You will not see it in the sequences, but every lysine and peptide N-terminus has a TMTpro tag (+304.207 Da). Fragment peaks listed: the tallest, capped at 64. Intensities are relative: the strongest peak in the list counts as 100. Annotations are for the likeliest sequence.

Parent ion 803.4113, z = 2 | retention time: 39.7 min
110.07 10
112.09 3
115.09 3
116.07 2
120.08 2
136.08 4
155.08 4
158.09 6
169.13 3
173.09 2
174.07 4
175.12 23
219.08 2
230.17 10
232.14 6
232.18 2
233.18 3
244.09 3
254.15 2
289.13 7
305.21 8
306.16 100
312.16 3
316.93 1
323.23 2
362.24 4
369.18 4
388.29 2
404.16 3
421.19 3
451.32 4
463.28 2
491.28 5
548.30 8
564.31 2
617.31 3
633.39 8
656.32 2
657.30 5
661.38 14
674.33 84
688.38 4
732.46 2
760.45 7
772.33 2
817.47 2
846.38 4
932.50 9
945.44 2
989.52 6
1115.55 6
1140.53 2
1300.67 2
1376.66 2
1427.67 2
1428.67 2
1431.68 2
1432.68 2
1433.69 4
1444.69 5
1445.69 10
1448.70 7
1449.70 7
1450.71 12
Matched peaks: y1 +R at 175.12, y2 +M at 306.16, y3 +D at 421.19, y5 +PV at 617.31, y6 +G at 674.33, y8 +GD at 846.38, y9 +V at 945.44, y11 +GL at 1115.55, b1 +G at 362.24, b2 +E at 491.28, b3 +G at 548.30, b4 +L at 661.38, b5 +V at 760.45, b6 +G at 817.47, b7 +D at 932.50, b8 +G at 989.52, b11 +PVD at 1300.67, y1-NH3 at 158.09, y2-NH3 at 289.13, y3-NH3 at 404.16, y6-H2O at 656.32, y6-NH3 at 657.30, y7-NH3 at 772.33, a2 at 463.28, a4 at 633.39, a5 at 732.46, int(GP) at 155.08, int(GPV) at 254.15, int(PVD) at 312.16, int(DGPV) at 369.18, R-NH3 immonium at 112.09, cleaved tag at 305.21
Candidate: GEGLVGDGPVDMR
Est. probability: 99%
Other candidates: nothing close
Mods: only the fixed ones
Elemental formula: C61[13C]7H113N17[15N]2O23S
Calculated mass: 1604.8153 Da
Source protein: Transcriptional repressor p66-alpha (GATAD2A, Q86YP4)
Residues: 74-86
Neutral mass: 1604.808 Da
Residues whose order the peaks leave open: P9-V10

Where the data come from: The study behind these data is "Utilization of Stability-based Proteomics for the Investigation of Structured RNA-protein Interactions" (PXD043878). organism=Homo sapiens. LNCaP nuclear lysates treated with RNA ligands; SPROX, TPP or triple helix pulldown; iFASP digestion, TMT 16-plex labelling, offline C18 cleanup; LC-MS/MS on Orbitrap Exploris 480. Sample details: strain: LNCaP; material: nuclear lysate. Enzymatic digestion was performed using trypsin. The measurements used Orbitrap Exploris 480 as the mass spectrometer and HCD for fragmentation.